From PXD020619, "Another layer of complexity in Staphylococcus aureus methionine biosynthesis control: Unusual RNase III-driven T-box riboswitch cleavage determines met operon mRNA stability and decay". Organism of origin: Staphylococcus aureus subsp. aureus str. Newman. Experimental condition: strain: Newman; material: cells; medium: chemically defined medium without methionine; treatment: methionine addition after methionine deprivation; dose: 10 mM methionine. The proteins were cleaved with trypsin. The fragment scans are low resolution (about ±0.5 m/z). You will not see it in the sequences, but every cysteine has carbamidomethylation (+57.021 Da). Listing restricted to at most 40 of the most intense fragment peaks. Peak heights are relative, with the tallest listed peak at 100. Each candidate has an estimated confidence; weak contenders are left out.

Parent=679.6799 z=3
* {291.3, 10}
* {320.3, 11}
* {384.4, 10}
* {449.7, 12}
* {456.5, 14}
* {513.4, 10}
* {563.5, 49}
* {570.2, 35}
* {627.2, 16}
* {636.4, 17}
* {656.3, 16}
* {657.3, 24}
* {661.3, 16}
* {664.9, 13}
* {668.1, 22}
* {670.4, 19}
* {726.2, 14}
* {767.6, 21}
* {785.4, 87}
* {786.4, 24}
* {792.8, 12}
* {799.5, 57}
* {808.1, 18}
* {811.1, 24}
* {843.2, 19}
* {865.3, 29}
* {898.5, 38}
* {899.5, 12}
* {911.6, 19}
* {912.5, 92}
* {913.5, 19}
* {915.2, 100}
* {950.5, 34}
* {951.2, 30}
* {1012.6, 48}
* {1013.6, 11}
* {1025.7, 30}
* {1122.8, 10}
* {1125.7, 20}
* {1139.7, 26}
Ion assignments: 291.3 y2 +K[Label:13C(6)15N(2)]K[Label:13C(6)15N(2)], 799.5 y6, 912.5 y7 +L, 1025.7 y8 +I, 513.4 y8 2+, 1139.7 y9 +N, 627.2 y10 2+ +I, 808.1 y13 2+ +FSQ, 915.2 y15 2+ +VD, 950.5 y16 2+ +A, 657.3 b6, 785.4 b7 +Q, 898.5 b8 +I, 449.7 b8 2+, 1012.6 b9 +N, 1125.7 b10 +I, 563.5 b10 2+, 570.2 y9 2+ or b5, 786.4 b7 isotope, 899.5 b8 isotope, 913.5 y7 isotope, 1013.6 b9 isotope
Putative peptide: HAVDFSQINILDYDDK[Label:13C(6)15N(2)]K[Label:13C(6)15N(2)] - firm, 99%
Modifications: a heavy SILAC label on K16 and a heavy SILAC label on K17
Formula: C78[13C]12H137N19[15N]4O30
Monoisotopic mass: 2036.0186 Da
Error: -0.3 ppm
Backbone bonds with an ion: 10 of 16
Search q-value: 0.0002
Organism: Staphylococcus aureus
Neutral mass: 2036.018 Da
Stretches of unproven order: V3-D4, F5-S6, D12-D15